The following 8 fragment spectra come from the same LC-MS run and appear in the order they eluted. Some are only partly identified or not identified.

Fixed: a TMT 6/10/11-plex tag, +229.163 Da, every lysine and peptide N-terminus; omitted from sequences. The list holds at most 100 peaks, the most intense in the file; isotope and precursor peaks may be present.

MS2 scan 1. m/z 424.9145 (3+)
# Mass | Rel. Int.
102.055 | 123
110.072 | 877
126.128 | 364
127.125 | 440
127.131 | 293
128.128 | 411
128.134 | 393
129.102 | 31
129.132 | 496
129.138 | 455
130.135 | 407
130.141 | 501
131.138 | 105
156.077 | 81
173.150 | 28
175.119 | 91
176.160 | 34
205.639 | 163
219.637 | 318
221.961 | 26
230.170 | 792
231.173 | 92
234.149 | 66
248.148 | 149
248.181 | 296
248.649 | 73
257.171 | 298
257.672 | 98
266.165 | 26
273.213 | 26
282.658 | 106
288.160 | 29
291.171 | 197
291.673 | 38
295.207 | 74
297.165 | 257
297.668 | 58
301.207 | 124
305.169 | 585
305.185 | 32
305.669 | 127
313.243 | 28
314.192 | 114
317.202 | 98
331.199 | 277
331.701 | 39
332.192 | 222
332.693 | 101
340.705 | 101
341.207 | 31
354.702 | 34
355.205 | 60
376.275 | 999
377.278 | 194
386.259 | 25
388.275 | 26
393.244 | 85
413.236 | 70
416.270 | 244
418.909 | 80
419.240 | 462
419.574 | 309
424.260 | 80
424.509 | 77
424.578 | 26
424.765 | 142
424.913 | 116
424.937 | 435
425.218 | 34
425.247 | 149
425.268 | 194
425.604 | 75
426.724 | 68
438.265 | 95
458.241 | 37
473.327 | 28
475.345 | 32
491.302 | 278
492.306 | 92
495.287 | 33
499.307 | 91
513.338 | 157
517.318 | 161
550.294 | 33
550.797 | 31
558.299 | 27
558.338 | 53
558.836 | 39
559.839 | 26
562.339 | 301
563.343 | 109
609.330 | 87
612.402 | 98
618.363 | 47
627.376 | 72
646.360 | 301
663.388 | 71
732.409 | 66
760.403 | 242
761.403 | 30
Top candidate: AHGNVADK isolated at M+3
Confidence: fairly confident
Other candidates: none
Cleavages seen: 7 of 7
Peaks accounted for: {"376.275": "y1", "491.302": "y2", "562.339": "y3", "301.207": "b1", "438.265": "b2", "219.637": "b2^2", "495.287": "b3", "248.148": "b3^2", "609.330": "b4", "305.169": "b4^2", "354.702": "b5^2", "273.213": "a1", "110.072": "immonium H", "230.170": "cleaved tag", "126.128": "reporter ion", "127.125": "reporter ion", "127.131": "reporter ion", "128.128": "reporter ion", "128.134": "reporter ion", "129.132": "reporter ion", "129.138": "reporter ion", "130.135": "reporter ion", "130.141": "reporter ion", "131.138": "reporter ion", "231.173": "cleaved tag 13C", "248.649": "b3^2 13C", "305.669": "b4^2 13C", "355.205": "b5^2 13C", "377.278": "y1 13C", "492.306": "y2 13C", "563.343": "y3 13C"}

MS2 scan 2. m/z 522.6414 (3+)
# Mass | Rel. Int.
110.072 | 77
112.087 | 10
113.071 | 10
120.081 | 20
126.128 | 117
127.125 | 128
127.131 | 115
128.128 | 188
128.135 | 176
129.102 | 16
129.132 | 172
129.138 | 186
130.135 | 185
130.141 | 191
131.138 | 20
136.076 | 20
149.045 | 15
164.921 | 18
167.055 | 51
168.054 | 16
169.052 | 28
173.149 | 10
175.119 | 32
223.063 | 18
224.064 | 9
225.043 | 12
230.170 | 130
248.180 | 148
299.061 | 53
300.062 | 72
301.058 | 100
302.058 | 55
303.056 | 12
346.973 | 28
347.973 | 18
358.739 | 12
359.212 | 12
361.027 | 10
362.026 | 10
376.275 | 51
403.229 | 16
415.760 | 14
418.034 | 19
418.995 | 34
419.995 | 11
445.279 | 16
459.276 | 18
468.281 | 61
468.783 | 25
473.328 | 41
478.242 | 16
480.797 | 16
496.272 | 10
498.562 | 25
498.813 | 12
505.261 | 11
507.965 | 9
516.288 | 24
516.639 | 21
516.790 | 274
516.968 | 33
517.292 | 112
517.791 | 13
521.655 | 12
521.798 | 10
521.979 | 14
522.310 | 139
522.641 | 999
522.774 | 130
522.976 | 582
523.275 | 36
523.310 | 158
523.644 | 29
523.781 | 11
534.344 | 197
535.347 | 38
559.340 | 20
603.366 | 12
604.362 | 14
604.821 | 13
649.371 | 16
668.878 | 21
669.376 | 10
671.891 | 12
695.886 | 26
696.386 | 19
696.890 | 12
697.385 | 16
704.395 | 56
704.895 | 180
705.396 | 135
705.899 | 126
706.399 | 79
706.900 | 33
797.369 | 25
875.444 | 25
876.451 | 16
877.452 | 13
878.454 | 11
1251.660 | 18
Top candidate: EKNSN[+0.9840]GTK
Confidence: confident
Other candidates: none
Cleavages seen: 6 of 7
Peaks accounted for: {"376.275": "y1", "534.344": "y3", "649.371": "y4", "359.212": "b1", "358.739": "b2^2", "415.760": "b3^2", "459.276": "b4^2", "516.790": "b5^2", "516.639": "precursor-H2O^3", "516.968": "precursor-NH3^3", "522.641": "precursor^3", "559.340": "internal KNS", "230.170": "cleaved tag", "126.128": "reporter ion", "127.125": "reporter ion", "127.131": "reporter ion", "128.128": "reporter ion", "128.135": "reporter ion", "129.132": "reporter ion", "129.138": "reporter ion", "130.135": "reporter ion", "130.141": "reporter ion", "131.138": "reporter ion", "517.292": "b5^2 13C", "517.791": "b5^2 13C2", "522.976": "precursor^3 13C", "523.310": "precursor^3 13C2", "523.644": "precursor^3 13C3", "535.347": "y3 13C"}

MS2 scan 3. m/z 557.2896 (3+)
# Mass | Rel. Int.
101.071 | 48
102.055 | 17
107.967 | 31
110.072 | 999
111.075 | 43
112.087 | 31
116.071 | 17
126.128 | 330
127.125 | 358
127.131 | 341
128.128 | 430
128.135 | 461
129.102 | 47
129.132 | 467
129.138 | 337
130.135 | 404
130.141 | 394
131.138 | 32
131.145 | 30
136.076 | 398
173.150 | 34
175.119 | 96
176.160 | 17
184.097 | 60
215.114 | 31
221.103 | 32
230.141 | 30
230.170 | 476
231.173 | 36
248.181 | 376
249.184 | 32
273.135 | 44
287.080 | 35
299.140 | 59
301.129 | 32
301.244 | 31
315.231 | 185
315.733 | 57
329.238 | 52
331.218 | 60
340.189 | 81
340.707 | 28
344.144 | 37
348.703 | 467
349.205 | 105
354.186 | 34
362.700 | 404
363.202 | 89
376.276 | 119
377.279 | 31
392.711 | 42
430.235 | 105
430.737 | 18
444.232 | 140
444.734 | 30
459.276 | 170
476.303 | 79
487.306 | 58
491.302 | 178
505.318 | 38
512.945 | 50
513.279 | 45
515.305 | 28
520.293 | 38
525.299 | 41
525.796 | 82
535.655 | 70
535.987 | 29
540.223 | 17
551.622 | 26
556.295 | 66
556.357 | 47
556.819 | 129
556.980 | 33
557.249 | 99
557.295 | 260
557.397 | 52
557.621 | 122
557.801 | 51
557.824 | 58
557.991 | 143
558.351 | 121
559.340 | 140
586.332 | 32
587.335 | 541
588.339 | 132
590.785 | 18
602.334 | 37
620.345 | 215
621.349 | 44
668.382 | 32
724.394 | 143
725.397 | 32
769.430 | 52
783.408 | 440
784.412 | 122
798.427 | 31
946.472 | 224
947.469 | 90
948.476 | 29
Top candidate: TQQHYYEKD
Confidence: confident
Other candidates: none
Cleavages seen: 7 of 8
Peaks accounted for: {"491.302": "y2", "620.345": "y3", "783.408": "y4", "946.472": "y5", "331.218": "b1", "459.276": "b2", "587.335": "b3", "724.394": "b4", "362.700": "b4^2", "444.232": "b5^2", "602.334": "y3-H2O", "354.186": "b4-NH3^2", "559.340": "a3", "273.135": "internal HY-CO", "301.129": "internal HY", "487.306": "internal EK", "557.249": "internal QQHY", "101.071": "immonium Q", "102.055": "immonium E", "110.072": "immonium H", "136.076": "immonium Y", "230.170": "cleaved tag", "126.128": "reporter ion", "127.125": "reporter ion", "127.131": "reporter ion", "128.128": "reporter ion", "128.135": "reporter ion", "129.132": "reporter ion", "129.138": "reporter ion", "130.135": "reporter ion", "130.141": "reporter ion", "131.138": "reporter ion", "131.145": "reporter ion", "111.075": "immonium H 13C", "231.173": "cleaved tag 13C", "363.202": "b4^2 13C", "444.734": "b5^2 13C", "588.339": "b3 13C", "621.349": "y3 13C", "725.397": "b4 13C", "784.412": "y4 13C", "947.469": "y5 13C", "948.476": "y5 13C2"}

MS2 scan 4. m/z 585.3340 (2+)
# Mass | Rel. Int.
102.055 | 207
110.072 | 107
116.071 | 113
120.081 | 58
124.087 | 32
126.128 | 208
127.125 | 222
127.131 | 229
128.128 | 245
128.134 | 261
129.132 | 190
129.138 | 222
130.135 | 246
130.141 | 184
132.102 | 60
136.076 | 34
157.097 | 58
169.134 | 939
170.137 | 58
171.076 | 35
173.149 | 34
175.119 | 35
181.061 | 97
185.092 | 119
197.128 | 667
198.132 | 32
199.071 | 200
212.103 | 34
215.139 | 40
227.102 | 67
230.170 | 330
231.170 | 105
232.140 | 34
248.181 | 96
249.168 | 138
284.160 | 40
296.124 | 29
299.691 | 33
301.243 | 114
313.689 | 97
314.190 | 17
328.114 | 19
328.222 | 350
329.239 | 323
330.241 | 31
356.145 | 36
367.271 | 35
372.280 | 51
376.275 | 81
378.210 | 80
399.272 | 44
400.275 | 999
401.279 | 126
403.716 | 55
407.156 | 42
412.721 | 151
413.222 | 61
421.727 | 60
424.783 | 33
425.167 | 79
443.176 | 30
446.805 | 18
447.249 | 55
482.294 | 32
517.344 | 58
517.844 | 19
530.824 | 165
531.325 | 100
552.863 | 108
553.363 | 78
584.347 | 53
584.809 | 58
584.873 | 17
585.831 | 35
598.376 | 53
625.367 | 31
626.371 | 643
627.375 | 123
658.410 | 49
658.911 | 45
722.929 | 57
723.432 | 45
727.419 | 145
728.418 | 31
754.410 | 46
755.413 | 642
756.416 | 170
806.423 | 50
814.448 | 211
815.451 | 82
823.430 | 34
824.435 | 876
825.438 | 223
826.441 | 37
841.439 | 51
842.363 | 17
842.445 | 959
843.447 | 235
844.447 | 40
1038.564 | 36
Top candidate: VAPEESPVL
Confidence: confident
Other candidates: none
Cleavages seen: 7 of 8
Peaks accounted for: {"132.102": "y1", "231.170": "y2", "328.222": "y3", "329.239": "b1", "400.275": "b2", "626.371": "b4", "755.413": "b5", "842.445": "b6", "1038.564": "b8", "824.435": "b6-H2O", "301.243": "a1", "372.280": "a2", "598.376": "a4", "727.419": "a5", "814.448": "a6", "157.097": "internal SP-CO", "169.134": "internal PV-CO", "185.092": "internal SP", "197.128": "internal PV", "227.102": "internal PE", "284.160": "internal SPV", "356.145": "internal PEE", "443.176": "internal PEES", "102.055": "immonium E", "230.170": "cleaved tag", "126.128": "reporter ion", "127.125": "reporter ion", "127.131": "reporter ion", "128.128": "reporter ion", "128.134": "reporter ion", "129.132": "reporter ion", "129.138": "reporter ion", "130.135": "reporter ion", "130.141": "reporter ion", "170.137": "internal PV-CO 13C", "198.132": "internal PV 13C", "330.241": "b1 13C", "401.279": "b2 13C", "627.375": "b4 13C", "728.418": "a5 13C", "756.416": "b5 13C", "815.451": "a6 13C", "825.438": "b6-H2O 13C", "826.441": "b6-H2O 13C2", "843.447": "b6 13C", "844.447": "b6 13C2"}

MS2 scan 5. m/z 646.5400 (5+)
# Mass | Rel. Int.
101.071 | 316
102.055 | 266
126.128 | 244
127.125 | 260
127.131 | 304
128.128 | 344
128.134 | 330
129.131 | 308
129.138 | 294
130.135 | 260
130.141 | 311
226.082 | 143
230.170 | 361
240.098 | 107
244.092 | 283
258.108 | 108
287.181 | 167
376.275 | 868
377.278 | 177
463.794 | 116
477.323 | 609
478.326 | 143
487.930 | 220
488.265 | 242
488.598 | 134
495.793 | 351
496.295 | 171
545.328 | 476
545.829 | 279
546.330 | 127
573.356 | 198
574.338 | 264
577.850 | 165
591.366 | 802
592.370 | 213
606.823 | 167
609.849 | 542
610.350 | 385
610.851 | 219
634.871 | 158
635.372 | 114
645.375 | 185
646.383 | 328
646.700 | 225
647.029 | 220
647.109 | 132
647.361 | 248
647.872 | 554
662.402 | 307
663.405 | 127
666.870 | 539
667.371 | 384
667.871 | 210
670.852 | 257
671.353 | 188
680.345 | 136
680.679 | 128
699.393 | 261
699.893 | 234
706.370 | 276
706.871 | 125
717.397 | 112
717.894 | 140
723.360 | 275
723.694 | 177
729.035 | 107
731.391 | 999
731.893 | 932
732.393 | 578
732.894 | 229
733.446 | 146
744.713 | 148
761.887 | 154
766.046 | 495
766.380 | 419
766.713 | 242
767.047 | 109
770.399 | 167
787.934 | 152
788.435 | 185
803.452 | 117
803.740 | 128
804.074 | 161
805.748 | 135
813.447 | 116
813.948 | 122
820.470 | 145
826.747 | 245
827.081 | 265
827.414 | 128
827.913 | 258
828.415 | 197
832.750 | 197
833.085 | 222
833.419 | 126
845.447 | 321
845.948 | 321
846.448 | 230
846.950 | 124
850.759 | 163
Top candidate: KM[+15.9949]QQVENELDQAQEQLSAANTK with a sodium ion in place of a proton (+21.982 Da); the site is not settled
Confidence: fairly confident
Other candidates: none
Peaks accounted for: {"376.275": "y1", "477.323": "y2", "591.366": "y3", "662.402": "y4", "733.446": "y5", "820.470": "y6", "606.823": "y9^2", "670.852": "y10^2", "706.370": "y11^2", "770.399": "y12^2", "827.913": "y13^2", "495.793": "b4^2", "545.328": "b5^2", "609.849": "b6^2", "666.870": "b7^2", "731.391": "b8^2", "787.934": "b9^2", "845.447": "b10^2", "573.356": "y3-H2O", "574.338": "y3-NH3", "287.181": "y3-H2O^2", "803.452": "y6-NH3", "761.887": "y12-NH3^2", "226.082": "internal EN-H2O", "244.092": "internal EN", "101.071": "immonium Q", "102.055": "immonium E", "230.170": "cleaved tag", "126.128": "reporter ion", "127.125": "reporter ion", "127.131": "reporter ion", "128.128": "reporter ion", "128.134": "reporter ion", "129.131": "reporter ion", "129.138": "reporter ion", "130.135": "reporter ion", "130.141": "reporter ion", "377.278": "y1 13C", "478.326": "y2 13C", "496.295": "b4^2 13C", "545.829": "b5^2 13C", "546.330": "b5^2 13C2", "592.370": "y3 13C", "610.350": "b6^2 13C", "610.851": "b6^2 13C2", "663.405": "y4 13C", "667.371": "b7^2 13C", "667.871": "b7^2 13C2", "671.353": "y10^2 13C", "706.871": "y11^2 13C", "731.893": "b8^2 13C", "732.393": "b8^2 13C2", "732.894": "b8^2 13C3", "788.435": "b9^2 13C", "828.415": "y13^2 13C", "845.948": "b10^2 13C", "846.448": "b10^2 13C2", "846.950": "b10^2 13C3"}

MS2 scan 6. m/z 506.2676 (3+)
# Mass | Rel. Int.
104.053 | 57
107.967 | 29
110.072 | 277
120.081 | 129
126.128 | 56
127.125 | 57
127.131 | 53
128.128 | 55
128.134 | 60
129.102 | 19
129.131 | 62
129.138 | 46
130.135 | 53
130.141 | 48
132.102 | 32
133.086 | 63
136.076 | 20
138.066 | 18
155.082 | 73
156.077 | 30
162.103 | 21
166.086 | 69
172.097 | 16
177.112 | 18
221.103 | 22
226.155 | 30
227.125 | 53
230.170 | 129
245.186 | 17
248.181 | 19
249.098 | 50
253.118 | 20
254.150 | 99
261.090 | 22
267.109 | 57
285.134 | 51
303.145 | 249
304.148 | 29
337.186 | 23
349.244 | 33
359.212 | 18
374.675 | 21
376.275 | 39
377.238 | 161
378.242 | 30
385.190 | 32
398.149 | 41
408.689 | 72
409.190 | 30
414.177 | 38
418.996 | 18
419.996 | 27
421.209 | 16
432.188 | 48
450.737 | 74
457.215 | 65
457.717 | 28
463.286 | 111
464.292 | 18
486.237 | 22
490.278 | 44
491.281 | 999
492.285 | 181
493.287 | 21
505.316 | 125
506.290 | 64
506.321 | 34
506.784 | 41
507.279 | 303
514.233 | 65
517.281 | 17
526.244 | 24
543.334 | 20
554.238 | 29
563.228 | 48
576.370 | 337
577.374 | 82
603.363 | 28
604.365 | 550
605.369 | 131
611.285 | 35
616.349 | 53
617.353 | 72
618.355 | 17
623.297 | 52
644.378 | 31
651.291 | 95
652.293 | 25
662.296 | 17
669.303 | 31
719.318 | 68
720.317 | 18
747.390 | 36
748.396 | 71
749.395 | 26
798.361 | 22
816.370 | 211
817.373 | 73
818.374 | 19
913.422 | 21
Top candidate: FNLPPGVMEHF
Confidence: fairly confident
Other candidates: none
Cleavages seen: 10 of 10
Peaks accounted for: {"166.086": "y1", "303.145": "y2", "432.188": "y3", "563.228": "y4", "662.296": "y5", "719.318": "y6", "816.370": "y7", "408.689": "y7^2", "913.422": "y8", "457.215": "y8^2", "377.238": "b1", "491.281": "b2", "604.365": "b3", "285.134": "y2-H2O", "414.177": "y3-H2O", "798.361": "y7-H2O", "349.244": "a1", "463.286": "a2", "576.370": "a3", "155.082": "internal PG", "249.098": "internal EH-H2O", "254.150": "internal PGV", "261.090": "internal ME", "267.109": "internal EH", "385.190": "internal PGVM", "398.149": "internal MEH", "514.233": "internal PGVME", "611.285": "internal PPGVME", "651.291": "internal PGVMEH", "104.053": "immonium M", "110.072": "immonium H", "120.081": "immonium F", "230.170": "cleaved tag", "126.128": "reporter ion", "127.125": "reporter ion", "127.131": "reporter ion", "128.128": "reporter ion", "128.134": "reporter ion", "129.131": "reporter ion", "129.138": "reporter ion", "130.135": "reporter ion", "130.141": "reporter ion", "304.148": "y2 13C", "378.242": "b1 13C", "409.190": "y7^2 13C", "457.717": "y8^2 13C", "464.292": "a2 13C", "492.285": "b2 13C", "493.287": "b2 13C2", "577.374": "a3 13C", "605.369": "b3 13C", "652.293": "internal PGVMEH 13C", "720.317": "y6 13C", "817.373": "y7 13C", "818.374": "y7 13C2"}

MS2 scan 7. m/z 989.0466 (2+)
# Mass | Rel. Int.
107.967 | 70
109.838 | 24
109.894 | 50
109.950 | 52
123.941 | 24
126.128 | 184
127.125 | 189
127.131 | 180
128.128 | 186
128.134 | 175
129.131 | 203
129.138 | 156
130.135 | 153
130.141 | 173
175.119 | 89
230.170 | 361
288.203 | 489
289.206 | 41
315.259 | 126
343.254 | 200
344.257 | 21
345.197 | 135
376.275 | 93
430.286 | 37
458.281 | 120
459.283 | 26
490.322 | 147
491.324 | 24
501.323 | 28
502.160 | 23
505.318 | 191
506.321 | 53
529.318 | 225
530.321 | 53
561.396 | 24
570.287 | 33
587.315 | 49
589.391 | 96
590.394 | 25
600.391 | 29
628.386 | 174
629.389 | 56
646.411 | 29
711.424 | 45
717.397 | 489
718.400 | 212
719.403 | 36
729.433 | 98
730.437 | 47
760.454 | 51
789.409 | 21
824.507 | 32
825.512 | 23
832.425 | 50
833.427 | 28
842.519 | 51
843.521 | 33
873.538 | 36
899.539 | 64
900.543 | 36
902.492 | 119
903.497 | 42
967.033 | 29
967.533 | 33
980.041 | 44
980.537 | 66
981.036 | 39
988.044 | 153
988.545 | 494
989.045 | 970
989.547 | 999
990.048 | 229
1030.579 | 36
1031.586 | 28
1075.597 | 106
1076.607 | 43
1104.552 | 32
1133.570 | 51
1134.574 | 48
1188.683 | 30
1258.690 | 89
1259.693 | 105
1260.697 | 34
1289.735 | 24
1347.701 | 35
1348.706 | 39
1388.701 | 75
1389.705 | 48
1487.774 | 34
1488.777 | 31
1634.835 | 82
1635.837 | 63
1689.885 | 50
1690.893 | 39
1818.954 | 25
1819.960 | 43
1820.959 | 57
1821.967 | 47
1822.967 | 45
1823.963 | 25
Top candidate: DLAVTLGMIDPDEK isolated at M+2
Confidence: confident
Other candidates: none
Cleavages seen: 12 of 13
Peaks accounted for: {"376.275": "y1", "505.318": "y2", "717.397": "y4", "832.425": "y5", "1133.570": "y8", "1347.701": "y10", "345.197": "b1", "458.281": "b2", "529.318": "b3", "628.386": "b4", "729.433": "b5", "842.519": "b6", "899.539": "b7", "1030.579": "b8", "1258.690": "b10", "711.424": "b5-H2O", "824.507": "b6-H2O", "430.286": "a2", "501.323": "a3", "600.391": "a4", "988.044": "precursor^2", "230.170": "cleaved tag", "126.128": "reporter ion", "127.125": "reporter ion", "127.131": "reporter ion", "128.128": "reporter ion", "128.134": "reporter ion", "129.131": "reporter ion", "129.138": "reporter ion", "130.135": "reporter ion", "130.141": "reporter ion", "459.283": "b2 13C", "506.321": "y2 13C", "530.321": "b3 13C", "629.389": "b4 13C", "718.400": "y4 13C", "719.403": "y4 13C2", "730.437": "b5 13C", "825.512": "b6-H2O 13C", "833.427": "y5 13C", "843.521": "b6 13C", "900.543": "b7 13C", "988.545": "precursor^2 13C", "989.045": "precursor^2 13C2", "989.547": "precursor^2 13C3", "1031.586": "b8 13C", "1134.574": "y8 13C", "1259.693": "b10 13C", "1260.697": "b10 13C2", "1348.706": "y10 13C"}

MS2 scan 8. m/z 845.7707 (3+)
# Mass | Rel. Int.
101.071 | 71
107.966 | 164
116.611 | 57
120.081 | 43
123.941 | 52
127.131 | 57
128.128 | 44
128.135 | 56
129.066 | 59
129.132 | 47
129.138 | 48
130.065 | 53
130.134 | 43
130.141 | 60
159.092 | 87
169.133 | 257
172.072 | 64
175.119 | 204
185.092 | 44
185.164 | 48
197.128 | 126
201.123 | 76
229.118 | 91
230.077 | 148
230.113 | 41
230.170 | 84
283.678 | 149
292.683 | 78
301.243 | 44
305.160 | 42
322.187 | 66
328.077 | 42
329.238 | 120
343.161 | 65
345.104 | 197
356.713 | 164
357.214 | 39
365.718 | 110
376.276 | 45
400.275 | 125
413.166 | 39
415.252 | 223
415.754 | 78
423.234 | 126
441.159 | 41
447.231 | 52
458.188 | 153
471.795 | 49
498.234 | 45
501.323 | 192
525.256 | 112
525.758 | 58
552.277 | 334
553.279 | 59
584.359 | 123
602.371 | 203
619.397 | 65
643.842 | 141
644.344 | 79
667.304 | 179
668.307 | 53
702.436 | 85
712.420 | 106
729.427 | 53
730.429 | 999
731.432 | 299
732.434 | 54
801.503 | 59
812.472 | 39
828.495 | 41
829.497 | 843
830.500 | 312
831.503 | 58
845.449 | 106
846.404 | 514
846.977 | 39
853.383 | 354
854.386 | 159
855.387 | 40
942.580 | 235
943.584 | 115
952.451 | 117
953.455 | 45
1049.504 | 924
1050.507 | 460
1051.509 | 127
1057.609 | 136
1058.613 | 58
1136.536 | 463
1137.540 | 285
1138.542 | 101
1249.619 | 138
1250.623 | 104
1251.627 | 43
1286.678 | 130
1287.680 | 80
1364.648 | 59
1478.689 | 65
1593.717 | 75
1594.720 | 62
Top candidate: LTGTVFLAPPTTSMAPGDMEIR isolated at M+1
Confidence: doubtful
Other candidates: none
Peaks accounted for: {"175.119": "y1", "501.323": "b3", "602.371": "b4", "584.359": "b4-H2O", "845.449": "precursor^3", "120.081": "immonium F", "230.170": "cleaved tag", "127.131": "reporter ion", "128.128": "reporter ion", "128.135": "reporter ion", "129.132": "reporter ion", "129.138": "reporter ion", "130.134": "reporter ion", "130.141": "reporter ion"}

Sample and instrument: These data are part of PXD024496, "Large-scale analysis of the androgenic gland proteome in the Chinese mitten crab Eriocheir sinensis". The sample was taken from Eriocheir sinensis. Proteome profiling of the androgenic gland of the Chinese mitten crab, part of a genome project that combined multiple omics to study sexual development. Androgenic gland samples from three crabs were analysed with no experimental groups. Experimental condition: material: androgenic gland. The protein sample was treated with trypsin for digestion. Spectra were recorded on Q Exactive HF using HCD fragmentation.